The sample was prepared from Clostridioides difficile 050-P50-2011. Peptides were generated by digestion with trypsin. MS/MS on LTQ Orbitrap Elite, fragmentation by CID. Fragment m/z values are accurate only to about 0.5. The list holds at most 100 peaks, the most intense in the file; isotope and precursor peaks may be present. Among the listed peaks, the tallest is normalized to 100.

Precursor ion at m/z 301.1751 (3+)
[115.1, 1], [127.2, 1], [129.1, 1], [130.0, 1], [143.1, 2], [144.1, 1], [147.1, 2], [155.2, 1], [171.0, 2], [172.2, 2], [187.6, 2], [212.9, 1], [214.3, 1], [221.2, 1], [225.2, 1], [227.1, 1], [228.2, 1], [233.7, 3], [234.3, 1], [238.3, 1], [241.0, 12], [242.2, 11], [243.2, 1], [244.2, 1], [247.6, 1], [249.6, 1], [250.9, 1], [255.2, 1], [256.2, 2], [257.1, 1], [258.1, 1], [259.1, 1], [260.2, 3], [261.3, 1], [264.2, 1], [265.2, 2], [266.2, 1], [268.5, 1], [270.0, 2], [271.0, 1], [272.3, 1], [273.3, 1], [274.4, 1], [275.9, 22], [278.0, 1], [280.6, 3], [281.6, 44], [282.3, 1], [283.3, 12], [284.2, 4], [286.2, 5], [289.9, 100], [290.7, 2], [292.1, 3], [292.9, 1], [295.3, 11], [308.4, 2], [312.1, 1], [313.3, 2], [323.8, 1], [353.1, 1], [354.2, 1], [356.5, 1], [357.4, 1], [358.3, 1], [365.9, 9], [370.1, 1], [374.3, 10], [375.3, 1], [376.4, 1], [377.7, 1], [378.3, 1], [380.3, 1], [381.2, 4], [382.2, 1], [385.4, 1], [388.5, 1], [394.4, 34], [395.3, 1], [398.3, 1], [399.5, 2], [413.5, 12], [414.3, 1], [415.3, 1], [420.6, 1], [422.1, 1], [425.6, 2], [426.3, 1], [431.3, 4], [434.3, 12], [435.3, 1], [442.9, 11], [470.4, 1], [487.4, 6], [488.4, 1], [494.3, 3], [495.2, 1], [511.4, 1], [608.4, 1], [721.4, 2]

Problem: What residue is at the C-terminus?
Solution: Lysine [K].

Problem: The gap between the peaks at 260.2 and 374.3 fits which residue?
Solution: The gap comes to 114.1. The residue that fits is asparagine (N), residue mass 114.0.

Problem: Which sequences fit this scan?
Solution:
- NGDKINIK [confident, 99%]

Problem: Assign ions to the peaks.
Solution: 260.2 is y2; 295.3 is precursor-H2O+++; 308.4 is y5++; 365.9 is y6++; 374.3 is y3; 375.3 is y3 13C; 394.4 is y7++; 487.4 is y4; 488.4 is y4 13C